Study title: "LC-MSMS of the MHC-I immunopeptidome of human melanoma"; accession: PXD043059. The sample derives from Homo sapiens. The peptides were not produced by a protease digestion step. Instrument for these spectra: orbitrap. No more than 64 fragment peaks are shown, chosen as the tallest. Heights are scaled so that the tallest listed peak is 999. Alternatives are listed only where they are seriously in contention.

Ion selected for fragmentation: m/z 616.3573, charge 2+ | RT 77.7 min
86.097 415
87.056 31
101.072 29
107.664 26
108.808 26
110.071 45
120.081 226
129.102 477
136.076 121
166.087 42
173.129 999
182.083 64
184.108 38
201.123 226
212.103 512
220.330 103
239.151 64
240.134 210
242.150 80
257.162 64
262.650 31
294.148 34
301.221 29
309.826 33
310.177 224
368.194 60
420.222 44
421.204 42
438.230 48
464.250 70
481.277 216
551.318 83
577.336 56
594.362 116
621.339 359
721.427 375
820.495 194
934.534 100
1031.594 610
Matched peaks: 86.097 -> immonium L/I; 87.056 -> immonium N; 101.072 -> immonium Q; 136.076 -> immonium Y; 173.129 -> a2; 182.083 -> y1; 184.108 -> internal-PN-CO; 201.123 -> b2; 212.103 -> internal-PN; 242.150 -> internal-IQ; 257.162 -> internal-QK; 310.177 -> y2; 368.194 -> internal-PNVG; 420.222 -> y3-H2O; 421.204 -> y3-NH3; 438.230 -> y3; 481.277 -> internal-PNVGL; 551.318 -> y4; 594.362 -> internal-PNVGLI; 721.427 -> y6; 820.495 -> y7; 934.534 -> y8; 1031.594 -> y9
Ranked matches:
#1 SLPNVGLIQKY, probability 99%
Modified residues: none
Chemical formula: C57H94N14O16
Error: +2.3 ppm
Matched intensity: 72%
Source protein: WD repeat-containing protein 35 (WDR35, Q9P2L0)
Neutral mass: 1230.700 Da
Order taken from the database: S1-L2, G6-L7